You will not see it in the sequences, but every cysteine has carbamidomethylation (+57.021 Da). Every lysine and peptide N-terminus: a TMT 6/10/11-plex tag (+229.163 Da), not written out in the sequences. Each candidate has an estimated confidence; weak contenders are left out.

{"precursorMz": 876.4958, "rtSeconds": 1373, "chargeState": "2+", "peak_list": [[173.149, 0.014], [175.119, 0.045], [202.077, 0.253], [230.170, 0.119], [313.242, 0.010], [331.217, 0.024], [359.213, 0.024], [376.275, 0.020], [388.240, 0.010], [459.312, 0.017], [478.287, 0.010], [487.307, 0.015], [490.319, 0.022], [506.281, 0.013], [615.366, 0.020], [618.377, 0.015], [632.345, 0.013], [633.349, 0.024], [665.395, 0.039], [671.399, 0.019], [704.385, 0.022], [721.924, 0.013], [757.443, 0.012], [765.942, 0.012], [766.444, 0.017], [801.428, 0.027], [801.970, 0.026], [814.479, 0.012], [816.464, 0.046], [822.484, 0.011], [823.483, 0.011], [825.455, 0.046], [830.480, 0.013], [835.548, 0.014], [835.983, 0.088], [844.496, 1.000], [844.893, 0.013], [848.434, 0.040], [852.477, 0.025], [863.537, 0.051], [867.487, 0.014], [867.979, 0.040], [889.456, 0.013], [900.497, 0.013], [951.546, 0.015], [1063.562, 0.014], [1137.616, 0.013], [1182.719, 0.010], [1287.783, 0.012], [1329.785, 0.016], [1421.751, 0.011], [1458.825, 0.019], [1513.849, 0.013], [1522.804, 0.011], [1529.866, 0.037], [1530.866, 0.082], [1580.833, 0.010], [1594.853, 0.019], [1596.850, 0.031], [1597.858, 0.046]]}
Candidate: TGVQGEVYAQNK (fairly confident, 90%)
Elemental formula: C71[13C]8H128N18[15N]2O24
Calculated mass: 1750.9619 Da
Explained intensity: 17%
Backbone bonds with an ion: 10 of 11
Protein match: Transporter (EU348_12580, A0A411DNV3)
Residues: 244-255
Observed mass: 1750.977 Da
What each peak is: [(376.275, "y1 +K"), (490.319, "y2 +N"), (618.377, "y3 +Q"), (852.477, "y5 +YA"), (951.546, "y6 +V"), (1137.616, "y8 +GE"), (1421.751, "y11 +GVQ"), (331.217, "b1 +T"), (388.240, "b2 +G"), (487.307, "b3 +V"), (615.366, "b4 +Q"), (801.428, "b6 +GE"), (900.497, "b7 +V"), (1063.562, "b8 +Y"), (671.399, "y4-H2O"), (459.312, "a3"), (867.487, "precursor-H2O++"), (867.979, "precursor-NH3++"), (230.170, "cleaved tag")]

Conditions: The sample material stems from Chryseobacterium sp. P567. Sample conditions: strain: WX1; material: cells; time: 24 h; medium: doxycycline degradation medium. Protease: trypsin. The fragmentation method was HCD, and the measurements were made on Orbitrap Exploris 480.